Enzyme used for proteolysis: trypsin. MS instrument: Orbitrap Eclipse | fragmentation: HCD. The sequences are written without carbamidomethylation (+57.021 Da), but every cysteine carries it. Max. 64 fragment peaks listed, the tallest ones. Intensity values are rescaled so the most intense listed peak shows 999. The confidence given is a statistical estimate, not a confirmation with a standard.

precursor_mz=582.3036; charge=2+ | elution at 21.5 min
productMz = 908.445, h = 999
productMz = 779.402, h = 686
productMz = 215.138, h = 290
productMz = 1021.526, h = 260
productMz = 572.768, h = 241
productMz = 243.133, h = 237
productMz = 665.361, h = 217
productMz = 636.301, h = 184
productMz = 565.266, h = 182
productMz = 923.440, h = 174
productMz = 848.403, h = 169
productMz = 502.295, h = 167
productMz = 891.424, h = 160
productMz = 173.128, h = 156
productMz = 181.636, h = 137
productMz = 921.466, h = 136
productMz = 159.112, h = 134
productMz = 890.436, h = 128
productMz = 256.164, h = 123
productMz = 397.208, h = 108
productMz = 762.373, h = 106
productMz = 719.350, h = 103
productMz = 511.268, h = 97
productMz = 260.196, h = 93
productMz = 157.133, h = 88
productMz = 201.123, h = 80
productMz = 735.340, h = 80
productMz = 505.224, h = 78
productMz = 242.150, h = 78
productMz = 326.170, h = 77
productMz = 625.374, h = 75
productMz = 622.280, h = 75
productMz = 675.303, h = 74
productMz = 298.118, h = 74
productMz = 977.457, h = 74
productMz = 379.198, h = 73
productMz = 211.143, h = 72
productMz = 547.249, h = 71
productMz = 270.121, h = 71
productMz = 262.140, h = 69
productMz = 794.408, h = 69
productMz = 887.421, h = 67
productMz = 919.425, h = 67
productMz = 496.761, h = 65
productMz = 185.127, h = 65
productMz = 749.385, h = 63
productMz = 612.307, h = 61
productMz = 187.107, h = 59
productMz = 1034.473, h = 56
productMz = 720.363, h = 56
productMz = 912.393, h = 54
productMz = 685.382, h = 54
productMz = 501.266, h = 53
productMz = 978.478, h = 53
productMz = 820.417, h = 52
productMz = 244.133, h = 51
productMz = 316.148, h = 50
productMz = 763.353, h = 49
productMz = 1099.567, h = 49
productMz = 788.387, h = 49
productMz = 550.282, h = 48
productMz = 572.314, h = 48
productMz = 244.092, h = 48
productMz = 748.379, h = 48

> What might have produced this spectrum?
AAIENYNQLK, 99%

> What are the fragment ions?
ion	m/z
y(2)	260.20
y(4)	502.30
y(5)	665.36
y(6)	779.40
y(7)	908.45
y(8)	1021.53
y(8)++	511.27
b(3)	256.16
y(6)-NH3	762.37
y(7)-H2O	890.44
y(7)-NH3	891.42

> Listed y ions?
y2, y4, y5, y6, y7 and y8.

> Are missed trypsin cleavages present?
No missed cleavages.

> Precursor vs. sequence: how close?
Referenced to the computed m/z of 582.3064, the error is -4.8 ppm.

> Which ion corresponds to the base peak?
The peak at m/z 908.445 is the ion y(7), which here means the last 7 residues (ENYNQLK), charge 1+.